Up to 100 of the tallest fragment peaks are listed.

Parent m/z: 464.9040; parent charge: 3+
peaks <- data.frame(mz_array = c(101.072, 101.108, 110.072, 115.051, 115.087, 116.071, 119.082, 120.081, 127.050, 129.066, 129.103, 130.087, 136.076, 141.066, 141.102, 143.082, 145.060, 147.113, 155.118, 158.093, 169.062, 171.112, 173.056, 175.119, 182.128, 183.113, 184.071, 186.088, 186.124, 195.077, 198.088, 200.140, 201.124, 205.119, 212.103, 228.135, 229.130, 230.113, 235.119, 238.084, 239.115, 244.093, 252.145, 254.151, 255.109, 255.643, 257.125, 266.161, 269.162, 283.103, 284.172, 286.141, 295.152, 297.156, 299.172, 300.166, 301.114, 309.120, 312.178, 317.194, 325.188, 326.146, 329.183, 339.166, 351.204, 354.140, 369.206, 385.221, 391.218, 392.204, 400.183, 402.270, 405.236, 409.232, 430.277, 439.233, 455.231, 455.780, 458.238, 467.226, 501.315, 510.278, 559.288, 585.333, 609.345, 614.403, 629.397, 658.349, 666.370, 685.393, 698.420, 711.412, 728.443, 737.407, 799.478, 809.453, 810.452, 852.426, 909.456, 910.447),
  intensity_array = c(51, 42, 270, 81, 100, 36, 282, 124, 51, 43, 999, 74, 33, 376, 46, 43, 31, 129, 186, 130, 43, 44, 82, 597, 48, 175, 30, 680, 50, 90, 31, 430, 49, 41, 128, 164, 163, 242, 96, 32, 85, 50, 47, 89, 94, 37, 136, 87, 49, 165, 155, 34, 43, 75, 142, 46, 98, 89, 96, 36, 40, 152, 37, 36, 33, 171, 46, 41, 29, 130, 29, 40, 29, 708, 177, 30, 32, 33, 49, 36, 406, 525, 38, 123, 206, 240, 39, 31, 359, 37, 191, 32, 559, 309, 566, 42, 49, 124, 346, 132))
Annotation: 409.232 y(3), 186.088 b(3), 175.119 y(1), 510.278 y(4), 666.370 y(6), 909.456 y(9), 737.407 y(7), 110.072 immonium H, 609.345 y(5), 354.140 b(5)-NH3, 228.135 int(AGV), 229.130 a(4), 299.172 int(ANI), 257.125 b(4), 392.204 y(3)-NH3, 158.093 a(3), 852.426 y(8), 301.114 int(GDAG), 312.178 y(2), 239.115 b(4)-H2O, 115.051 b(2), 244.093 int(GDA), 369.206 y(7)^2, 295.152 y(2)-NH3, 205.119 y(3)^2, 329.183 int(AGVT), 255.643 y(4)^2, 467.226 b(6)-NH3, 286.141 int(IGD), 455.231 y(9)^2, 391.218 y(3)-H2O, 400.183 int(NIGD)
Suggested sequence: GGAANIGDAGVTPHR
Confidence: near certain
PTMs: none
Calculated mass: 1391.6906 Da
Precursor error: -0.3 ppm
Matched intensity: 42%
Bonds covered: 12 of 14
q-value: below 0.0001
Source protein: Uncharacterized protein (NCU07503, Q7SG39)
Residues: 47-61
Order taken from the database: N5-I6

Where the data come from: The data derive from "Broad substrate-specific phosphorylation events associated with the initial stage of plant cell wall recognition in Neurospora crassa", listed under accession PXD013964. In terms of species, the sample is from Neurospora crassa. Recorded for this sample: strain: FGSC 2489; genotype: wild type; medium: Vogel's salts, pre-grown on 2% sucrose; treatment: D-galacturonic acid + L-rhamnose; dose: 1 mM each; time: 2 minute. The digest was prepared with trypsin. Spectrometer: Q Exactive.